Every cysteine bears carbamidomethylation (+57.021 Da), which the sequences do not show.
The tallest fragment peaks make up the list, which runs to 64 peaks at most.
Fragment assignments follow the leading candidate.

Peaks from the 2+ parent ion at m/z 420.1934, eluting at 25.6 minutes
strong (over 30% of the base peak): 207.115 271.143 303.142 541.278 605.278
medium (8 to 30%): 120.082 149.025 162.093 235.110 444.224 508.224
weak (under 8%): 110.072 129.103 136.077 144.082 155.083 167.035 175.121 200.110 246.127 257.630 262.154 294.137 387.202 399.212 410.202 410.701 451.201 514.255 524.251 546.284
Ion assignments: 175.121 y1 +R, 451.201 y3 +M[Oxidation]E, 508.224 y4 +G, 605.278 y5 +P, 303.142 y5^2, 235.110 b2 +SF, 387.202 y3-CH4SO, 444.224 y4-CH4SO, 541.278 y5-CH4SO, 271.143 y5-CH4SO^2, 294.137 y5-H2O^2, 207.115 a2, 155.083 int(PG), 120.082 Imm-F
Assignment: SFPGM[Oxidation]ER
ID confidence: very likely
Precursor mass error: +9.4 ppm | Explained intensity: 86% | Cleavages seen: 4 of 6 | Precursor neutral mass: 838.372 Da | Order not fixed by the main ion series: S1-F2, M5-E6

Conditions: Sample from Homo sapiens. The peptides result from digestion with trypsin. Fragmentation technique: HCD.